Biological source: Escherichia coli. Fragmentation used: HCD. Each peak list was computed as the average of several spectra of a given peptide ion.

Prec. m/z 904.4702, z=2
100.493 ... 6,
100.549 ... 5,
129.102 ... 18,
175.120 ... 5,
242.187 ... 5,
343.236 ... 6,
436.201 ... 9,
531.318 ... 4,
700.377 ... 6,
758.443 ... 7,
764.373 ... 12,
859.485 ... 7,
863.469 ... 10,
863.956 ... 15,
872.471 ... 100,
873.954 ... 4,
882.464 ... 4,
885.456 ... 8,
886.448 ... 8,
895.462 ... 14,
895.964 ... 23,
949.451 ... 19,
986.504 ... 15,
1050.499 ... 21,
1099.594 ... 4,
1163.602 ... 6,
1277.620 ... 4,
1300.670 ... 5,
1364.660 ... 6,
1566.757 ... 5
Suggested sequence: KLTTSNLTGQGGTINM(+15.99)R
ID confidence: 99%
PTMs: oxidation on M16; Elemental formula: C73H130N24O27S; Calculated mass: 1806.9258 Da; Order taken from the database: K1-L2, G9-Q10, G11-I14, N15-M16
Peak identities: y1+ = 175.120, b2+ = 242.187, b3+ = 343.236, y3+ = 436.201, b5+ = 531.318, y7-CH4SO+ = 700.377, b7+ = 758.443, y7+ = 764.373, b8+ = 859.485, precursor-CH4SO++ = 872.471, y9-CH4SO+ = 885.456, y9-CH4SO+ M+1 = 886.448, precursor-H2O++ = 895.462, precursor-NH3++ = 895.964, y9+ = 949.451, y10-CH4SO+ = 986.504, y10+ = 1050.499, y11-CH4SO+ = 1099.594, y11+ = 1163.602, y12+ = 1277.620, y13-CH4SO+ = 1300.670, y13+ = 1364.660, y15+ = 1566.757